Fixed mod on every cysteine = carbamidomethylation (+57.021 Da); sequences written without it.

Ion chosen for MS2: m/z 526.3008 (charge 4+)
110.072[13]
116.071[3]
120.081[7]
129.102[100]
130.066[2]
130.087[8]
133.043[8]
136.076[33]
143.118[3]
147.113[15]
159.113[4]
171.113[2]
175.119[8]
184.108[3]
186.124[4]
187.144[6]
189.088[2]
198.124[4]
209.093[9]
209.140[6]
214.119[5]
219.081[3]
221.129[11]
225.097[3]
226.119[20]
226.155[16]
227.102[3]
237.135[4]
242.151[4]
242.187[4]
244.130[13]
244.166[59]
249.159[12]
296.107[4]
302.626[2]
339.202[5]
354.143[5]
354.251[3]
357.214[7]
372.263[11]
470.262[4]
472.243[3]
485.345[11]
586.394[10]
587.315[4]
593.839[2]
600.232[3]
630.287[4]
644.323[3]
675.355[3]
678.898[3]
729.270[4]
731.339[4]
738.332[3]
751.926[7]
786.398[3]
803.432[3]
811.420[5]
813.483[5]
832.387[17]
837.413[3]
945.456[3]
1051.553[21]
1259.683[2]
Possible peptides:
  DKLN[Deamidated]KYGRPLLGCTIKPK | 98%
Mods: deamidation on N4; Mass error: +1.1 ppm; Residues whose order the peaks leave open: D1-K2, Y6-L10
Matched peaks:
| m/z | ion |
|---|---|
| 147.113 | y1+ |
| 244.166 | y2+ |
| 372.263 | y3+ |
| 485.345 | y4+ |
| 586.394 | y5+ |
| 803.432 | y7+ |
| 751.926 | y13++ |
| 244.130 | b2+ |
| 357.214 | b3+ |
| 472.243 | b4+ |
| 593.839 | b10++ |
| 678.898 | b12++ |
| 129.102 | y1-H2O+ |
| 130.087 | y1-NH3+ |
| 226.155 | y2-H2O+ |
| 354.251 | y3-H2O+ |
| 226.119 | b2-H2O+ |
| 227.102 | b2-NH3+ |
| 339.202 | b3-H2O+ |
| 133.043 | imm(C(cam)) |
| 136.076 | imm(Y) |

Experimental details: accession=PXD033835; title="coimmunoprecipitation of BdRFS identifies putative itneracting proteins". Origin (species): Brachypodium distachyon. Conditions of this sample: material: leaf; health: healthy; extract: co-immunoprecipitation eluate, in-gel trypsin digest. Proteins were proteolysed with trypsin. The mass spectrometer used for acquisition was Q Exactive HF. These are deconvoluted peaks, so an ion of higher charge, the precursor included, can appear at its 1+ m/z.